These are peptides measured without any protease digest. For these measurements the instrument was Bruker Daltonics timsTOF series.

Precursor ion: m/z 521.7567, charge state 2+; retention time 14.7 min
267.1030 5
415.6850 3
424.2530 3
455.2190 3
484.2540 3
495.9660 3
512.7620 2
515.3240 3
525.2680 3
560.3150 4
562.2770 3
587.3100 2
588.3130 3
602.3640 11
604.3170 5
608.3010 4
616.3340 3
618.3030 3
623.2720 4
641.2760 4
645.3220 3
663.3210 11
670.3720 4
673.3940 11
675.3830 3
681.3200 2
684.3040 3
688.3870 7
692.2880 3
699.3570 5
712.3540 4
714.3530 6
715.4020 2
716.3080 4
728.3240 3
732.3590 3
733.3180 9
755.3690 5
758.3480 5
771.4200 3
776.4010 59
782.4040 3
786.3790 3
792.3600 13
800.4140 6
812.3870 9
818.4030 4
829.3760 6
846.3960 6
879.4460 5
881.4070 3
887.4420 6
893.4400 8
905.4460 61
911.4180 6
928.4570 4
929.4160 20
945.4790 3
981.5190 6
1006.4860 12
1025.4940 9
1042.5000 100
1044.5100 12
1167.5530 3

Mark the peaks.
515.3240 (y(4)), 602.3640 (y(5)), 673.3940 (y(6)), 776.4010 (y(7)), 905.4460 (y(8)), 267.1030 (b(2)), 641.2760 (b(6)), 911.4180 (b(8)), 887.4420 (y(8)-H2O), 623.2720 (b(6)-H2O), 512.7620 (precursor-H2O 2+), 1042.5000 (precursor)

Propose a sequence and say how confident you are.
- HECASINRI (very high)

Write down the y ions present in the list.
y4, y5, y6, y7 and y8.

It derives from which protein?
Serine/threonine-protein phosphatase PP1-alpha catalytic subunit (PPP1CA, P62136), residues 125 to 133 (other genes whose proteins hold it: 2).

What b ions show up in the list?
b2, b6 and b8.

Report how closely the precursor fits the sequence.
The calculated m/z comes out at 521.7586, for an error of -3.6 ppm.